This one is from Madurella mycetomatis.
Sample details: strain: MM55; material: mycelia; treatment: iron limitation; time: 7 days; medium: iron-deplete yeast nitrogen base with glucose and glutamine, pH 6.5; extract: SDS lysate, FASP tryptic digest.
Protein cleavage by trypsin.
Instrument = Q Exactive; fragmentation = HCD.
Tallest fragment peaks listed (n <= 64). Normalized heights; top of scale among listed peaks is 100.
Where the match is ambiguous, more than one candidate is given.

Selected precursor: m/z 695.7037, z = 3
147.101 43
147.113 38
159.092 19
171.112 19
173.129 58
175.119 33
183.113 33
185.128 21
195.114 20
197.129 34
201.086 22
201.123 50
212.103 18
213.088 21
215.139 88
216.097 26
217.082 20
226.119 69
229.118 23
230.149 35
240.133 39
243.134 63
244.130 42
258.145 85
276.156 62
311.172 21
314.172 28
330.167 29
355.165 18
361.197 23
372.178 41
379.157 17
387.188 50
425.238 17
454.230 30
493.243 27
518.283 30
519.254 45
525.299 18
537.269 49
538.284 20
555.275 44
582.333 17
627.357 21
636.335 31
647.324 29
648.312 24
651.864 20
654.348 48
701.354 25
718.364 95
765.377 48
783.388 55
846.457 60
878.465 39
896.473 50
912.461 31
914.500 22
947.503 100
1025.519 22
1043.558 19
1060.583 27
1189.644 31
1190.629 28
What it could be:
1) (pyro)-QVDKTVEIEITKAELEEK (very high)
Formula: C91H153N21O34
Theoretical neutral mass: 2084.0889 Da
Precursor mass error: +0.2 ppm
Bonds covered: 13 of 17
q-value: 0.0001
Protein's organism: Madurella mycetomatis
Marked peaks:
147.101 43 ?
147.113 38 y(1)
159.092 19 ?
171.112 19 ?
173.129 58 TV-CO internal
175.119 33 ?
183.113 33 a(2)
185.128 21 ?
195.114 20 ?
197.129 34 IT-H2O internal
201.086 22 AE internal
201.123 50 TV internal
212.103 18 ?
213.088 21 ?
215.139 88 IT internal
216.097 26 ?
217.082 20 ?
226.119 69 ?
229.118 23 VE internal
230.149 35 KT internal
240.133 39 ?
243.134 63 EI internal
244.130 42 DK internal
258.145 85 y(2)-H2O
276.156 62 y(2)
311.172 21 ?
314.172 28 AEL internal
330.167 29 TVE internal
355.165 18 ?
361.197 23 ?
372.178 41 EIE internal
379.157 17 ?
387.188 50 y(3)-H2O
425.238 17 ?
454.230 30 b(4)
493.243 27 ?
518.283 30 y(4)
519.254 45 ?
525.299 18 ?
537.269 49 b(5)-H2O
538.284 20 ?
555.275 44 b(5)
582.333 17 ?
627.357 21 ?
636.335 31 b(6)-H2O
647.324 29 y(5)
648.312 24 ?
651.864 20 y(11)²⁺
654.348 48 b(6)
701.354 25 ?
718.364 95 y(6)
765.377 48 b(7)-H2O
783.388 55 b(7)
846.457 60 y(7)
878.465 39 b(8)-H2O
896.473 50 b(8)
912.461 31 ?
914.500 22 ?
947.503 100 y(8)
1025.519 22 b(9)
1043.558 19 y(9)-NH3
1060.583 27 y(9)
1189.644 31 y(10)
1190.629 28 ?